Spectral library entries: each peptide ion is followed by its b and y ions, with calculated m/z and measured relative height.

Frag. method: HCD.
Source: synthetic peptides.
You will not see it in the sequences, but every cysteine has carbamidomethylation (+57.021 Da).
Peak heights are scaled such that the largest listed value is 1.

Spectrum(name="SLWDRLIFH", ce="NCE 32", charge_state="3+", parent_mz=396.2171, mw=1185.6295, peakList=[(156.077, 1.00, "y1"), (201.123, 0.10, "b2"), (303.145, 0.21, "y2"), (343.211, 0.07, "y5(2+)"), (400.724, 0.10, "y6(2+)"), (416.229, 0.02, "y3"), (493.764, 0.53, "y7(2+)"), (529.313, 0.01, "y4"), (550.306, 0.02, "y8(2+)"), (800.441, 0.10, "y6"), (986.521, 0.01, "y7")])

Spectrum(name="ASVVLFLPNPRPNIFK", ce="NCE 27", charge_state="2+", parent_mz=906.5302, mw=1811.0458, peakList=[(147.113, 0.12, "y1"), (258.145, 0.09, "b3"), (294.181, 0.06, "y2"), (357.213, 0.14, "b4"), (470.297, 0.10, "b5"), (617.366, 0.15, "b6"), (671.885, 0.07, "y11(2+)"), (728.427, 0.14, "y12(2+)"), (871.515, 0.12, "y7"), (941.545, 0.07, "b9"), (1082.611, 1.00, "y9"), (1195.695, 0.24, "y10"), (1342.763, 0.29, "y11"), (1455.847, 0.13, "y12"), (1518.879, 0.06, "b14")])

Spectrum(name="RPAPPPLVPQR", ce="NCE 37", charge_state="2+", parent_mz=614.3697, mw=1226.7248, peakList=[(175.119, 1.00, "y1"), (254.161, 0.03, "b2"), (260.156, 0.07, "b5(2+)"), (308.682, 0.04, "b6(2+)"), (325.198, 0.04, "b3"), (400.230, 0.10, "y3"), (403.748, 0.11, "y7(2+)"), (452.274, 0.10, "y8(2+)"), (709.436, 0.03, "y6"), (729.441, 0.11, "b7"), (806.488, 0.11, "y7"), (903.541, 0.20, "y8"), (974.578, 0.06, "y9"), (1053.620, 0.08, "b10"), (1071.631, 0.29, "y10")])

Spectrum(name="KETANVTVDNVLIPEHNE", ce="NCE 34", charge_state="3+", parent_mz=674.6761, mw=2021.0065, peakList=[(148.060, 0.08, "y1"), (258.145, 0.02, "b2"), (262.103, 0.05, "y2"), (313.132, 0.14, "y5(2+)"), (359.193, 0.02, "b3"), (369.674, 0.01, "y6(2+)"), (372.698, 0.05, "b7(2+)"), (399.162, 0.45, "y3"), (422.232, 0.01, "b8(2+)"), (479.746, 0.01, "b9(2+)"), (528.205, 0.04, "y4"), (536.767, 0.05, "b10(2+)"), (544.273, 0.07, "b5"), (586.301, 0.12, "b11(2+)"), (625.258, 1.00, "y5"), (643.341, 0.19, "b6"), (738.342, 0.23, "y6"), (744.389, 0.11, "b7"), (843.457, 0.08, "b8"), (851.426, 0.12, "y7"), (958.484, 0.13, "b9"), (1072.527, 0.21, "b10"), (1171.595, 0.06, "b11"), (1284.679, 0.02, "b12")])